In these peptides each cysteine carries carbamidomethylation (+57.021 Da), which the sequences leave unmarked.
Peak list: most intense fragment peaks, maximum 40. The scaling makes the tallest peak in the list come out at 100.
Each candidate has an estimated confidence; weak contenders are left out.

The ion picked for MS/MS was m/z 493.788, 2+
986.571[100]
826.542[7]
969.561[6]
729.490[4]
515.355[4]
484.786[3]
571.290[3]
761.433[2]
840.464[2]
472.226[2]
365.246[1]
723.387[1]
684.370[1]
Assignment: CPK[+86.0368]VIGVK
Match probability: 0.90
Mods: hydroxyisobutyrylation on K3 | Elemental formula: C44H79N11O12S | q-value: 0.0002 | Protein match: Aconitate hydratase, mitochondrial (Aco2, Q99KI0) | Location: 226-233 | Species: Mus musculus | Order not shown by the fragments: G6-V7
Explained peaks:
m/z 365.246: y6²⁺
m/z 472.226: b3
m/z 484.786: precursor-H2O²⁺
m/z 515.355: y5
m/z 571.290: b4
m/z 684.370: b5
m/z 723.387: b6-H2O
m/z 729.490: y6
m/z 826.542: y7
m/z 840.464: b7
m/z 986.571: precursor

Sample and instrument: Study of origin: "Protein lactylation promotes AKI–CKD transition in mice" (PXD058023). The sample comes from Mus musculus. The enzyme used for digestion was trypsin. These spectra were measured on timsTOF Pro. Note that fragments of known charge are reported as if singly charged.